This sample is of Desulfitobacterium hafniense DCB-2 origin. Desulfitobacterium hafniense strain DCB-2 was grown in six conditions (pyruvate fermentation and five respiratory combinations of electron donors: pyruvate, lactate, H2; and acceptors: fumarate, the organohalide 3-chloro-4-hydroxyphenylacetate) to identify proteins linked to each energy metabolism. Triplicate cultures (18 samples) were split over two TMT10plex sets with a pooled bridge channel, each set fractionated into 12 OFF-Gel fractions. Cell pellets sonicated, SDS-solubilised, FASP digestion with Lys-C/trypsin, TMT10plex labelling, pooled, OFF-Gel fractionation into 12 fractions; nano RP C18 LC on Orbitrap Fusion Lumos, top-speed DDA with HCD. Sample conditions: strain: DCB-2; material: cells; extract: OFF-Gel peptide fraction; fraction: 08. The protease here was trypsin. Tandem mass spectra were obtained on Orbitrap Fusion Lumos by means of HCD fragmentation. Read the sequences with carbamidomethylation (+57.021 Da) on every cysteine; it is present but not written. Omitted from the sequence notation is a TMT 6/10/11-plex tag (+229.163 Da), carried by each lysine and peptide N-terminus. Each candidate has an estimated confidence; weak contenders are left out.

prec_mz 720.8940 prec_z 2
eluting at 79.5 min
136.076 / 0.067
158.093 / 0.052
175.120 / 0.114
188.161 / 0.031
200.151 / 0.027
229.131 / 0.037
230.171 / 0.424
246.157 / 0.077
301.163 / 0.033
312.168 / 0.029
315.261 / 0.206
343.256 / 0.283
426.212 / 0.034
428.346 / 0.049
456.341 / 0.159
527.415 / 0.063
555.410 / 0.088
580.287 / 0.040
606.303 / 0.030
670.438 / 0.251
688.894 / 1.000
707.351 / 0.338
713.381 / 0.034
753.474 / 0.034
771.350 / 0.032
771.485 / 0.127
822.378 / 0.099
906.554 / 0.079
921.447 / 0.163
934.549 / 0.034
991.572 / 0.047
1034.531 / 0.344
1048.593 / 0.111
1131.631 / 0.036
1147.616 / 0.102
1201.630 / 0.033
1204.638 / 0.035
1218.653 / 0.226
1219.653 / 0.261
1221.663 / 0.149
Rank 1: IIVDTYGGM(ox)AR (confident, 99%)
Modifications: oxidation on M9; Elemental formula: C60[13C]4H106N15[15N]O19S; Precursor mass error: +6.2 ppm; Explained intensity: 81%; Backbone bonds with an ion: 10 of 10; Protein's organism: Desulfitobacterium hafniense; Precursor neutral mass: 1439.773 Da; Residues whose order the peaks leave open: none
Annotation: 136.076 [immonium Y] | 158.093 [y1-NH3] | 175.120 [y1] | 229.131 [y2-NH3] | 230.171 [whole tag] | 246.157 [y2] | 315.261 [a1] | 343.256 [b1] | 428.346 [a2] | 456.341 [b2] | 527.415 [a3] | 555.410 [b3] | 606.303 [y6-CH4SO] | 670.438 [b4] | 688.894 [precursor-CH4SO^2+] | 707.351 [y7-CH4SO] | 753.474 [b5-H2O] | 771.350 [y7] | 771.485 [b5] | 822.378 [y8-CH4SO] | 906.554 [a6] | 921.447 [y9-CH4SO] | 934.549 [b6] | 991.572 [b7] | 1034.531 [y10-CH4SO] | 1048.593 [b8] | 1131.631 [b9-CH4SO]